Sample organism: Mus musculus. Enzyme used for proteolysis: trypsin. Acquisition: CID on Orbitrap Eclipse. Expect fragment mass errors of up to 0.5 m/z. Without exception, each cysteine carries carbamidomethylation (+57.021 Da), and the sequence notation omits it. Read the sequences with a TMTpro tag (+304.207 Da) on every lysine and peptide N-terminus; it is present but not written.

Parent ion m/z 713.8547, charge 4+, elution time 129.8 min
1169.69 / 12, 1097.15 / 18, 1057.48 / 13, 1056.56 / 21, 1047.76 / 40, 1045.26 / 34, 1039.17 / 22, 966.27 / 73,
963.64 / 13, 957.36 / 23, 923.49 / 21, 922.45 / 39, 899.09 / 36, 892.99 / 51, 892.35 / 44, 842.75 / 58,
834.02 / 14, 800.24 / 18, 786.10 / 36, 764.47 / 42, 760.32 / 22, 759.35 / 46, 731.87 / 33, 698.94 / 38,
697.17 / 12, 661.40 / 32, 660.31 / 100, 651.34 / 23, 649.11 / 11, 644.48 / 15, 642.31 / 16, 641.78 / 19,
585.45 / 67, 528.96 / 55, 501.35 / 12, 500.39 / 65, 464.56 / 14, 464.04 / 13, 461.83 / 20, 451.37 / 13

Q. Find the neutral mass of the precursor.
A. First m/z − 1.00728, then × 4: 2851.390 Da.

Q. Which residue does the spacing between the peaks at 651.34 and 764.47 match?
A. Gap: 113.13 | Match: leucine or isoleucine (L/I) | Residue mass: 113.08

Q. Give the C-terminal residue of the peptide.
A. R (arginine).

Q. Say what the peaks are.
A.
ion	m/z
y4	500.39
y5	660.31
y6	759.35
y7	922.45
y7++	461.83
y13++	786.10
y14++	842.75
y15++	899.09
y16++	963.64
y17++	1045.26
b3	651.34
b4	764.47
b6	1056.56
b7	1169.69
b11++	800.24
b13++	892.35
b14++	966.27
b15++	1047.76
b16++	1097.15
y5-H2O	642.31
y4 13C	501.35
y5 13C	661.40
y6 13C	760.32
y7 13C	923.49
b6 13C	1057.48

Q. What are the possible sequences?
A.
1. SQMIYEIIDNSQGFYVCPVER [99%]

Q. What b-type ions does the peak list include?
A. b3, b4, b6, b7, b11, b13, b14, b15 and b16.

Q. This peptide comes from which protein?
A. Phosphoserine aminotransferase (Psat1, Q99K85), residues 275 to 295.

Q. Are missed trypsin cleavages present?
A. Zero.